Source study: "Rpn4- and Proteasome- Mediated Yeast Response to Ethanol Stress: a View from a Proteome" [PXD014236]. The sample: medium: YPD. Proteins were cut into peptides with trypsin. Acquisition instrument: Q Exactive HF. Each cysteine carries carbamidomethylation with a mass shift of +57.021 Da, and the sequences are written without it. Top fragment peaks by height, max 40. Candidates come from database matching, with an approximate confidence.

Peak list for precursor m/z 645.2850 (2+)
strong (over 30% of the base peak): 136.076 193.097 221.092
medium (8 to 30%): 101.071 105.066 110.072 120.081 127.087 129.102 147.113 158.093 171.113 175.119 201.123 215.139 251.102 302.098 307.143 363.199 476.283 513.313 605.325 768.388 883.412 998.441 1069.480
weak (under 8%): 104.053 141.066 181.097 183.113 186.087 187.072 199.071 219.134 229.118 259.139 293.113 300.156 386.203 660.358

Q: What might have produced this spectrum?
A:
1. GYADDYELSTR [99%]

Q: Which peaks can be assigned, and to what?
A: Imm-Y 136.076 | y1-NH3 158.093 | y1 175.119 | int(LS-H2O) 183.113 | int(AD) 187.072 | a2 193.097 | int(LS) 201.123 | b2 221.092 | y2-NH3 259.139 | int(YE) 293.113 | int(ADD) 302.098 | y3 363.199 | y4 476.283 | y5 605.325 | y6 768.388 | y7 883.412 | y8 998.441 | y9 1069.480

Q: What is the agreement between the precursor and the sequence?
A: The error is -1.3 ppm, given a calculated m/z of 645.2859.

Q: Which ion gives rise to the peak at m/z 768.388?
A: Peak at m/z 768.388, assigned y6: the last 6 residues (YELSTR), charge 1+.